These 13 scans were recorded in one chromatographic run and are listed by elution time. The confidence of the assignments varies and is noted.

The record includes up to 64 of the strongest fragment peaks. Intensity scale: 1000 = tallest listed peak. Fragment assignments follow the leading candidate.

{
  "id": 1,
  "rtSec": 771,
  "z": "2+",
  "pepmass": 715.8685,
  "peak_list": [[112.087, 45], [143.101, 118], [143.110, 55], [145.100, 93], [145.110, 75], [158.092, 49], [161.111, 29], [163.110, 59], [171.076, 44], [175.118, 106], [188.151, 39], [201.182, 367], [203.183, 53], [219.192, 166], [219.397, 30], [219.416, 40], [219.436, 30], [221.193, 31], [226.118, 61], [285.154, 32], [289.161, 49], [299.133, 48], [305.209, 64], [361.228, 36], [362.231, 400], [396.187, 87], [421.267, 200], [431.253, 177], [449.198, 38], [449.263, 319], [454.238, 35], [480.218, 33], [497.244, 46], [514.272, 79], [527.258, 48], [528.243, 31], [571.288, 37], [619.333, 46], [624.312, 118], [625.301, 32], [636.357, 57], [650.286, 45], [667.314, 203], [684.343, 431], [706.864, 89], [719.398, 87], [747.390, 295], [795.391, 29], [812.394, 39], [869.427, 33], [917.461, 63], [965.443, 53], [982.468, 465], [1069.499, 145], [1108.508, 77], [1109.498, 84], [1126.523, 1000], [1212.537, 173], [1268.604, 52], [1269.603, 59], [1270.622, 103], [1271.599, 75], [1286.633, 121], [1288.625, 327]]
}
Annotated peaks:
m/z 175.118: y1 +R
m/z 289.161: y3 +GG
m/z 514.272: y5 +PQ
m/z 571.288: y6 +G
m/z 684.343: y7 +P(ox)
m/z 812.394: y8 +Q
m/z 869.427: y9 +G
m/z 982.468: y10 +P(ox)
m/z 1069.499: y11 +S
m/z 362.231: b1 +(itraq8)-G
m/z 449.263: b2 +S
m/z 619.333: b4 +P(ox)G
m/z 747.390: b5 +Q
m/z 917.461: b7 +P(ox)G
m/z 158.092: y1-NH3
m/z 497.244: y5-NH3
m/z 667.314: y7-NH3
m/z 965.443: y10-NH3
m/z 431.253: b2-H2O
m/z 421.267: a2
m/z 719.398: a5
m/z 706.864: parent-H2O^2
m/z 171.076: int(P(ox)G)
m/z 226.118: int(PQ)
m/z 299.133: int(P(ox)GQ)
m/z 396.187: int(QP(ox)GP)
m/z 112.087: immonium R-NH3
m/z 305.209: whole tag
Top candidate: (itraq8)-GSP(ox)GQP(ox)GPQGGR
Confidence: 0.90
Not ruled out: none

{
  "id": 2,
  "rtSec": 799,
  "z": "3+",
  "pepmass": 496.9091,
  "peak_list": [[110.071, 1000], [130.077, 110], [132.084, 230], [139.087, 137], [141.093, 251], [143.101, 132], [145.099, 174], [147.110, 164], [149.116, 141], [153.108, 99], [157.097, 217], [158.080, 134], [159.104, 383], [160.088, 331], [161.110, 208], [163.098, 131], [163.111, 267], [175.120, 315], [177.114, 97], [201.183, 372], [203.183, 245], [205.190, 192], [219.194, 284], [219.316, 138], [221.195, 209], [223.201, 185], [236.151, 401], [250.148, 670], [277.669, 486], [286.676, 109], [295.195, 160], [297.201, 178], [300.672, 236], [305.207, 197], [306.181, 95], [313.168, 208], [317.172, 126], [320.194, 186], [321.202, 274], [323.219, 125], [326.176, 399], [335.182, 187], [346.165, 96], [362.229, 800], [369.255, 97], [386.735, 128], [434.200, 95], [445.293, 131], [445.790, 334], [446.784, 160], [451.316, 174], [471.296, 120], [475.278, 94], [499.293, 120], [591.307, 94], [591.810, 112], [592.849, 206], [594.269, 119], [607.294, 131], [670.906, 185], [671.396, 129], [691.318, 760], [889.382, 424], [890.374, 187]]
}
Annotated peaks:
m/z 175.120: y1 +R
m/z 594.269: y5
m/z 691.318: y6 +P
m/z 346.165: y6^2
m/z 889.382: y8 +S(-h2o)E
m/z 362.229: b1 +(itraq8)-G
m/z 499.293: b2 +H
m/z 250.148: b2^2
m/z 300.672: b3^2 +T
m/z 335.182: b4^2 +S(-h2o)
m/z 326.176: b4-H2O^2
m/z 471.296: a2
m/z 110.071: immonium H
Top candidate: (itraq8)-GHTS(-h2o)EPTTC(cam)GR
Confidence: 0.80
Not ruled out: (itraq8)-GHTSE(-h2o)PTTC(cam)GR, 0.10
Positional isomers that this scan does not fully resolve.

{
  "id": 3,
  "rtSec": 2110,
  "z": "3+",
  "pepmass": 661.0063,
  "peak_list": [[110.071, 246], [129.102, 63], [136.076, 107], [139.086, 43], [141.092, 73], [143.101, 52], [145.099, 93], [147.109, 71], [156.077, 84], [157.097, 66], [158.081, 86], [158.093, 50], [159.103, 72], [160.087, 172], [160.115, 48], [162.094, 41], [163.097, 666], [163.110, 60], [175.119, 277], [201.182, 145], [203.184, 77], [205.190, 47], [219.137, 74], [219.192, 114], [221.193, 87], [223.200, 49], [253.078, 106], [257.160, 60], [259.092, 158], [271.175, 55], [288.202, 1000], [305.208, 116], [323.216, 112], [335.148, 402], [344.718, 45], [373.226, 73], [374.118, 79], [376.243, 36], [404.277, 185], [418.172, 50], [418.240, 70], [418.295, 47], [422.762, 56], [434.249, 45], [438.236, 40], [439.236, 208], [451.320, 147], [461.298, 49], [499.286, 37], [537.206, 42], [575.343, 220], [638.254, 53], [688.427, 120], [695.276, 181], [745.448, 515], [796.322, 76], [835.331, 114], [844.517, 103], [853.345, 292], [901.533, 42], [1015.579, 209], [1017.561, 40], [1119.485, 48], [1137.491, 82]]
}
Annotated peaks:
m/z 175.119: y1 +R
m/z 335.148: y2 +C(cam)
m/z 537.206: y4 +SD
m/z 638.254: y5 +T
m/z 695.276: y6 +G
m/z 796.322: y7 +T
m/z 853.345: y8 +G
m/z 1137.491: y12
m/z 404.277: b1 +(itraq8)-V
m/z 461.298: b2 +G
m/z 575.343: b4 +GG
m/z 688.427: b5 +L
m/z 745.448: b6 +G
m/z 844.517: b7 +V
m/z 901.533: b8 +G
m/z 1015.579: b10 +GG
m/z 158.093: y1-NH3
m/z 835.331: y8-H2O
m/z 418.172: y8-H2O^2
m/z 1119.485: y12-H2O
Top candidate: (itraq8)-VGGGLGVGGGLGTGTSDC(cam)R
Confidence: 0.99
Not ruled out: none

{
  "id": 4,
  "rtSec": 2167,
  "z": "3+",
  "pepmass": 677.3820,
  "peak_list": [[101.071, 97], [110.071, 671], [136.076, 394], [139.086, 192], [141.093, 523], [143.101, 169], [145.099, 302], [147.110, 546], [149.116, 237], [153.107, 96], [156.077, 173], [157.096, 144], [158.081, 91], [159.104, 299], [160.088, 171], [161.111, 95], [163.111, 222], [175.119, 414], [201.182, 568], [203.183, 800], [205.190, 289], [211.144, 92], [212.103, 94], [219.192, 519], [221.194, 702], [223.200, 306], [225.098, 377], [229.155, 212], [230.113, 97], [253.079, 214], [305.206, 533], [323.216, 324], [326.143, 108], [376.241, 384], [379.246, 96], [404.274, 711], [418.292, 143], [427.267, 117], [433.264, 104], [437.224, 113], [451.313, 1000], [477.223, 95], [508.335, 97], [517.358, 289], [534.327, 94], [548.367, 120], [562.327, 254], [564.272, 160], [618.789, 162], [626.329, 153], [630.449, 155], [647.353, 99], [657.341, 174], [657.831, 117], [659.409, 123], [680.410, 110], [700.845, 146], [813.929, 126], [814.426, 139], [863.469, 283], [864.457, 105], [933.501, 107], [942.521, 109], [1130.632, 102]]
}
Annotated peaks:
m/z 451.313: y1 +K(itraq8)
m/z 680.410: y3 +TQ
m/z 657.341: y9^2
m/z 700.845: y10^2 +S
m/z 813.929: y12^2 +IL
m/z 404.274: b1 +(itraq8)-V
m/z 517.358: b2 +I
m/z 630.449: b3 +L
m/z 564.272: y7-H2O^2
m/z 101.071: immonium Q
m/z 814.426: y12^2 13C
Top candidate: (itraq8)-VILSPANDDVTQK(itraq8) and a sodium ion in place of a proton (+21.982 Da), position not fixed by the fragments
Confidence: 0.35
Not ruled out: something else, 0.65

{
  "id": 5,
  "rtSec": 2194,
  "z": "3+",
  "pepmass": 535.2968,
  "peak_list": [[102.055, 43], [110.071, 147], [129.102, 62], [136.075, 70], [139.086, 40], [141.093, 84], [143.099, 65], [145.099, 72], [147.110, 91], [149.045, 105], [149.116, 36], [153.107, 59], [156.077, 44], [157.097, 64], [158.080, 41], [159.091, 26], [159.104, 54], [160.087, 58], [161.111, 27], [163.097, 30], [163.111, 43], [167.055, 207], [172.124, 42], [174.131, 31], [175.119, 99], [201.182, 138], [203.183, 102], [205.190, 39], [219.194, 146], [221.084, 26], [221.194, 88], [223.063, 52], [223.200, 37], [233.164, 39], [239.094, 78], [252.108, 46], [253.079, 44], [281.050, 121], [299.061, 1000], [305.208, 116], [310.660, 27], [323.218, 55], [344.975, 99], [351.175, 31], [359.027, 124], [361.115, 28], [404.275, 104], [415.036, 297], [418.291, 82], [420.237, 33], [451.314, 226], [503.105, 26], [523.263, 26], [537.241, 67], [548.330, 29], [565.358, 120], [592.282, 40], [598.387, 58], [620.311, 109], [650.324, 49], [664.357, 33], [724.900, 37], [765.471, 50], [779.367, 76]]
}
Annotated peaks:
m/z 451.314: y1 +K(itraq8)
m/z 565.358: y2 +N
m/z 252.108: b2 +NH
m/z 351.175: b3 +V
m/z 537.241: b5 +DA
m/z 650.324: b6 +I
m/z 779.367: b7 +E
m/z 548.330: y2-NH3
m/z 102.055: immonium E
m/z 110.071: immonium H
Top candidate: NHVDAIEFINK(itraq8)
Confidence: 0.85
Not ruled out: something else, 0.15

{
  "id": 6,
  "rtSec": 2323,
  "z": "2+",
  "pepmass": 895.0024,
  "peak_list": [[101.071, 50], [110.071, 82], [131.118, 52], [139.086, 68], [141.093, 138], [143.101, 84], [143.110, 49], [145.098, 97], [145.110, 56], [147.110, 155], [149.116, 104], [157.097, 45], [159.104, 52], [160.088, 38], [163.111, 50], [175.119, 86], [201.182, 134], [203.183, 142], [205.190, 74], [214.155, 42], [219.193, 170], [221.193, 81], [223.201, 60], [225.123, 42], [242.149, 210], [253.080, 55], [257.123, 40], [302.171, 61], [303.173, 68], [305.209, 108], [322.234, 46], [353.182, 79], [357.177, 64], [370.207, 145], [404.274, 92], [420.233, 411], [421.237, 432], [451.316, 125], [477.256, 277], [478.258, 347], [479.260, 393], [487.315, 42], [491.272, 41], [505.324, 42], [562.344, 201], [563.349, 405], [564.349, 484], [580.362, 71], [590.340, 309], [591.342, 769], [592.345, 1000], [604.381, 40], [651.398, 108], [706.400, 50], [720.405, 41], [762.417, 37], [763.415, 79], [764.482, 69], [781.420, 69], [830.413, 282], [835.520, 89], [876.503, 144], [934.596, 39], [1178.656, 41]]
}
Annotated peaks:
m/z 451.316: y1 +K(itraq8)
m/z 580.362: y2 +E
m/z 651.398: y3 +A
m/z 764.482: y4 +L
m/z 835.520: y5 +A
m/z 934.596: y6 +V
m/z 1178.656: y8 +DE
m/z 242.149: b2 +LQ
m/z 370.207: b3 +Q
m/z 562.344: y2-H2O
m/z 225.123: b2-NH3
m/z 353.182: b3-NH3
m/z 214.155: a2
m/z 101.071: immonium Q
Top candidate: LQQLQDEVALAEK(itraq8)
Confidence: 0.90
Not ruled out: none

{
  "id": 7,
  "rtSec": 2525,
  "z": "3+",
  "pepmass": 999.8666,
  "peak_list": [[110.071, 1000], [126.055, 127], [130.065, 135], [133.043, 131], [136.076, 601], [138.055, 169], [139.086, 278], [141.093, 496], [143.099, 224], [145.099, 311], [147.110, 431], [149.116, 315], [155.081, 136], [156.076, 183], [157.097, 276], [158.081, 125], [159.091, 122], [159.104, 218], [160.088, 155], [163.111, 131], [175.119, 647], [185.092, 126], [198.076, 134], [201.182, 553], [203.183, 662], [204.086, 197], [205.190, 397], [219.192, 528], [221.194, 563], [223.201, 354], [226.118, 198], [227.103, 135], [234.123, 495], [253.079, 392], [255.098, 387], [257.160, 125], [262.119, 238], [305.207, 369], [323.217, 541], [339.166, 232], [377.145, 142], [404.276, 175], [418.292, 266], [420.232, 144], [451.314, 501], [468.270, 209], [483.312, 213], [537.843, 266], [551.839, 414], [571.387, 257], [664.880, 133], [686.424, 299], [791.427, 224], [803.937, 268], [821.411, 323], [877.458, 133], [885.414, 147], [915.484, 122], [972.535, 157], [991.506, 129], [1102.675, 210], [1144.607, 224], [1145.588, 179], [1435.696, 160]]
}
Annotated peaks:
m/z 175.119: y1 +R
m/z 571.387: y5
m/z 686.424: y6 +D
m/z 915.484: y8 +NN(deam)
m/z 1144.607: y10 +TQ
m/z 483.312: b3^2 +(itraq8)-K(itraq8)EV
m/z 1102.675: b4 +H
m/z 551.839: b4^2
m/z 664.880: b6^2 +PE
m/z 803.937: b8^2 +YD
m/z 877.458: b9^2 +F
m/z 110.071: immonium H
m/z 136.076: immonium Y
Top candidate: (itraq8)-K(itraq8)EVHPEYDFVTQNN(deam)DVALLR as its M+1 isotope
Confidence: 0.75
Not ruled out: (itraq8)-K(itraq8)EVHPEYDFVTQ(deam)NN(deam)DVALLR, 0.10; something else, 0.15
The 1 Da shift has two readings: isotope or deamidation.

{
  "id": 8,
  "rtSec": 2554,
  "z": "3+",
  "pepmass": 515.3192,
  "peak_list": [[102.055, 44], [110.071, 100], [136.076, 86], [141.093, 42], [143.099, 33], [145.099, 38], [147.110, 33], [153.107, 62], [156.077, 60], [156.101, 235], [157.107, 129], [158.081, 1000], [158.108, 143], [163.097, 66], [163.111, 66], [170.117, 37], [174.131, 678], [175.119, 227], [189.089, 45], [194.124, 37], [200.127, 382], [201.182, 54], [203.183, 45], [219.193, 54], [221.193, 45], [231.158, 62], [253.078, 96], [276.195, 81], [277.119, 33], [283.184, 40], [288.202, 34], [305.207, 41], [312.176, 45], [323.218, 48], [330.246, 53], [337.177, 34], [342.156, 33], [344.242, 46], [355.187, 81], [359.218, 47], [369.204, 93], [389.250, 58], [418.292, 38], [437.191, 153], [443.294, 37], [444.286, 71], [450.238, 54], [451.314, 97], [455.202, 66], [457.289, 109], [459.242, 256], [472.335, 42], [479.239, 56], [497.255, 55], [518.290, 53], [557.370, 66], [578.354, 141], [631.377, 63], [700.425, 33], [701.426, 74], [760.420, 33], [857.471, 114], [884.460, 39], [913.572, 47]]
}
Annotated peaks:
m/z 175.119: y1 +R
m/z 389.250: y3 +LT
m/z 518.290: y4 +E
m/z 631.377: y5 +I
m/z 760.420: y6 +E
m/z 857.471: y7 +P
m/z 231.158: b1^2 +(itraq8)-R
m/z 344.242: b3^2 +LL
m/z 913.572: b5 +PE
m/z 457.289: b5^2
m/z 578.354: b7^2 +IE
m/z 157.107: y1-H2O
m/z 557.370: b2-NH3
m/z 102.055: immonium E
Top candidate: (itraq8)-RLLPEIELTR
Confidence: 0.99
Not ruled out: none

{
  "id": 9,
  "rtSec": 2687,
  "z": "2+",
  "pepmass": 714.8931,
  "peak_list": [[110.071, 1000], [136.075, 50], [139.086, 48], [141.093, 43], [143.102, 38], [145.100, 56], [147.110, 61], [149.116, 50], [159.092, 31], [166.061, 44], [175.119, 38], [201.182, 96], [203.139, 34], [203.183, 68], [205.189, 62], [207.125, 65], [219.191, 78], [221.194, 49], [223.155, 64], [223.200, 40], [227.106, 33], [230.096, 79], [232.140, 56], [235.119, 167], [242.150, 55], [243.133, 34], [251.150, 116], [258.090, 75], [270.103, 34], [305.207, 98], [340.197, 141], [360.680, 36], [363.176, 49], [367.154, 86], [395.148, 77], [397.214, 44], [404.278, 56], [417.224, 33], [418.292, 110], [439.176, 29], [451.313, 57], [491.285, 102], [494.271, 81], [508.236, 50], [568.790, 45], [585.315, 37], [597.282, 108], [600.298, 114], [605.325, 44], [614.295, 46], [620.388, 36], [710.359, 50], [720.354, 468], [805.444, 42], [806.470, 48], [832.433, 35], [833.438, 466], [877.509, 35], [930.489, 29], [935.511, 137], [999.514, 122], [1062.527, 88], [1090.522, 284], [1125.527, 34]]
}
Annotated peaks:
m/z 397.214: y3 +HQL
m/z 494.271: y4 +P
m/z 418.292: b1 +(itraq8)-L
m/z 620.388: b3 +TT
m/z 806.470: b4 +W
m/z 935.511: b5 +E
m/z 585.315: b7^2 +PH
m/z 242.150: y2-H2O
m/z 243.133: y2-NH3
m/z 363.176: int(PHQ)
m/z 110.071: immonium H
m/z 159.092: immonium W
Top candidate: (itraq8)-LTTWEPHQL
Confidence: 0.75
Not ruled out: something else, 0.25

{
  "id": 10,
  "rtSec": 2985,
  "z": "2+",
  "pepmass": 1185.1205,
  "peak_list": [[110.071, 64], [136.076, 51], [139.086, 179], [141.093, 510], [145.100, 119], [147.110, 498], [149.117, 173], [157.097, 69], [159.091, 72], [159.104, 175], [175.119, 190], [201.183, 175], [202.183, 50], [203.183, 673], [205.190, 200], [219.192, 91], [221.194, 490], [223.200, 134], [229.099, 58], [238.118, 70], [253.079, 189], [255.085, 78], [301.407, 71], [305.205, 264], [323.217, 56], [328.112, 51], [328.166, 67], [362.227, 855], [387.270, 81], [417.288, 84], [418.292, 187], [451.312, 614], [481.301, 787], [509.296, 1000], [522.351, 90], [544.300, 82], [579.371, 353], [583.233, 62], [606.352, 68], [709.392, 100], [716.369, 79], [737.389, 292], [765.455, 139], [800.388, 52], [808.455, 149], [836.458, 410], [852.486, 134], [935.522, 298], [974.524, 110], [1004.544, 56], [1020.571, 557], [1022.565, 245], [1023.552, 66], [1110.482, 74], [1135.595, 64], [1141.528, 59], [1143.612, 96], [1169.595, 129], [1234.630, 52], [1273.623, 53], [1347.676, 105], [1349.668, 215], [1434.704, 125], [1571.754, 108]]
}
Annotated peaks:
m/z 451.312: y1 +K(itraq8)
m/z 522.351: y2 +A
m/z 579.371: y3 +G
m/z 765.455: y4 +W
m/z 852.486: y5 +S
m/z 1020.571: y7 +PA
m/z 1135.595: y8 +D
m/z 1347.676: y10 +PD
m/z 1434.704: y11 +S
m/z 362.227: b1 +(itraq8)-G
m/z 509.296: b2 +F
m/z 606.352: b3 +P
m/z 737.389: b4 +M
m/z 836.458: b5 +V
m/z 935.522: b6 +V
m/z 1022.565: b7 +S
m/z 1234.630: b9 +PD
m/z 1349.668: b10 +D
m/z 1004.544: b7-H2O
m/z 481.301: a2
m/z 709.392: a4
m/z 229.099: int(PM)
m/z 328.112: int(PDD)
m/z 328.166: int(PMV)
m/z 583.233: int(PDDPAS)
m/z 159.091: immonium W
Top candidate: (itraq8)-GFPMVVSPDDPASWGAK(itraq8)
Confidence: 0.99
Not ruled out: none

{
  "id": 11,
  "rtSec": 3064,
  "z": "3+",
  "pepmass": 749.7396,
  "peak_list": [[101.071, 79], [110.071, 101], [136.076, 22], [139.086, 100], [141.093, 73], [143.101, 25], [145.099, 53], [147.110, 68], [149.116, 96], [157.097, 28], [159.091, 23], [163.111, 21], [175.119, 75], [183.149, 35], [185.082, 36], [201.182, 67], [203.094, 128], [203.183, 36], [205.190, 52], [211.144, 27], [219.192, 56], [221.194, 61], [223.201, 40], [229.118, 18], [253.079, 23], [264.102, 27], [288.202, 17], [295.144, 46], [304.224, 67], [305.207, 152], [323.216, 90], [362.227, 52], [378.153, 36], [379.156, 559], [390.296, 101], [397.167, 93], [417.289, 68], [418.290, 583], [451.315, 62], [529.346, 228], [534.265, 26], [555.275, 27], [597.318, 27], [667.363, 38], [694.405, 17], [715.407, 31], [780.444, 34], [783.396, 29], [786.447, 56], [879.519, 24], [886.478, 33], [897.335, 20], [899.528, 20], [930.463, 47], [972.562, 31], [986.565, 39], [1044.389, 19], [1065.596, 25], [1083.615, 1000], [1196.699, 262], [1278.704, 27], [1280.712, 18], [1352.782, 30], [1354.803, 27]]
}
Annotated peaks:
m/z 451.315: y1 +K(itraq8)
m/z 694.405: y3 +QD
m/z 597.318: b2 +(itraq8)-YE
m/z 783.396: b3 +W
m/z 930.463: b4 +F
m/z 534.265: b5^2 +H
m/z 101.071: immonium Q
m/z 110.071: immonium H
m/z 136.076: immonium Y
m/z 159.091: immonium W
Top candidate: (itraq8)-YEWFHPLYLQDK(itraq8)
Confidence: 0.55
Not ruled out: something else, 0.45

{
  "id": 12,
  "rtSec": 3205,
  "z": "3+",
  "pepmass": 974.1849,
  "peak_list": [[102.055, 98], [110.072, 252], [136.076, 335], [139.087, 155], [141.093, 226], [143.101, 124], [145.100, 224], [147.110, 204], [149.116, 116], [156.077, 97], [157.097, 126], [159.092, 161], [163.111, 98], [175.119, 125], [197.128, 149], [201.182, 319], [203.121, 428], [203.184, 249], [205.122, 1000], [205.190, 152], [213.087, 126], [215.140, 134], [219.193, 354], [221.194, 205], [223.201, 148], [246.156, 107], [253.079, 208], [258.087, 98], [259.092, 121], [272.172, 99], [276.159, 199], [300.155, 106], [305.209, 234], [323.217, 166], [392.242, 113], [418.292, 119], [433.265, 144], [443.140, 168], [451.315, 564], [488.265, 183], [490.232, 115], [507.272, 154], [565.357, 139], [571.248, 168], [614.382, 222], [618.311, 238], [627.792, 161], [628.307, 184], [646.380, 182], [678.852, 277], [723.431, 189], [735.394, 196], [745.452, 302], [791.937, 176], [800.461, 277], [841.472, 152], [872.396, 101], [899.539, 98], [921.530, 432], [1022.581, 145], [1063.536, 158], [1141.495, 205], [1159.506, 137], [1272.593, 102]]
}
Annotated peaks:
m/z 451.315: y1 +K(itraq8)
m/z 723.431: y4 +GNT
m/z 921.530: y6 +PT
m/z 1022.581: y7 +T
m/z 392.242: b1 +(itraq8)-S
m/z 507.272: b2 +N(deam)
m/z 872.396: b5 +SYD
m/z 1159.506: b8 +AES
m/z 1272.593: b9 +I
m/z 1141.495: b8-H2O
m/z 102.055: immonium E
m/z 136.076: immonium Y
Top candidate: (itraq8)-SN(deam)SYDAESIIGEITLTPTGNTK(itraq8)
Confidence: 0.90
Not ruled out: none

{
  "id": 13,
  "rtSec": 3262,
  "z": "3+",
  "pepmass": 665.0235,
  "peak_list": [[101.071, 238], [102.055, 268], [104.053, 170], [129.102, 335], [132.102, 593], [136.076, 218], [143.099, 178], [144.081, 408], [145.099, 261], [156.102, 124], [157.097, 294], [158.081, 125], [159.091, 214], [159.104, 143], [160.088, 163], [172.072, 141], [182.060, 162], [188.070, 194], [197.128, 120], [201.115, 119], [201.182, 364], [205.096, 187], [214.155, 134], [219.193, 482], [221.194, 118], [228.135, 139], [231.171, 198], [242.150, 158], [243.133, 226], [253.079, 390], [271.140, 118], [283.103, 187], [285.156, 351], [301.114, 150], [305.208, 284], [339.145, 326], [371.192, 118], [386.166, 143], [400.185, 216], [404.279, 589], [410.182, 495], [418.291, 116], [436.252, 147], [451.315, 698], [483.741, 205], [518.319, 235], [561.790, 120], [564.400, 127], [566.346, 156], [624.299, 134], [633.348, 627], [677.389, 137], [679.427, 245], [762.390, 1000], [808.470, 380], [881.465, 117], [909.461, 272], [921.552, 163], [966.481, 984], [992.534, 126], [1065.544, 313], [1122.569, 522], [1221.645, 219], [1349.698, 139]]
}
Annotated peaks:
m/z 132.102: y1 +L
m/z 231.171: y2 +V
m/z 404.279: b1 +(itraq8)-V
m/z 518.319: b2 +N
m/z 633.348: b3 +D
m/z 762.390: b4 +E
m/z 909.461: b5 +F
m/z 966.481: b6 +G
m/z 1065.544: b7 +V
m/z 1122.569: b8 +G
m/z 1221.645: b9 +V
m/z 1349.698: b10 +Q
m/z 881.465: a5
m/z 271.140: int(GNV)
m/z 283.103: int(EGN-H2O)
m/z 285.156: int(GVQ)
m/z 301.114: int(EGN)
m/z 371.192: int(QIE)
m/z 101.071: immonium Q
m/z 102.055: immonium E
Top candidate: (itraq8)-VNDEFGVGVQIEGNVL
Confidence: 0.99
Not ruled out: none

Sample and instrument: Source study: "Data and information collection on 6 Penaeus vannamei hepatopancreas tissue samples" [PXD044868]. The biological material was derived from Penaeus vannamei. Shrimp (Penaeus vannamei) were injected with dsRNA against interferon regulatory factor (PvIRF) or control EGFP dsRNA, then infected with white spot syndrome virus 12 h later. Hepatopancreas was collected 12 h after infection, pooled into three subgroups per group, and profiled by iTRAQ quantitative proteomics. Sample conditions: material: hepatopancreas; treatment: white spot syndrome virus infection; time: 12 h post infection. Protein cleavage by trypsin. The measurements were made on Q Exactive HF.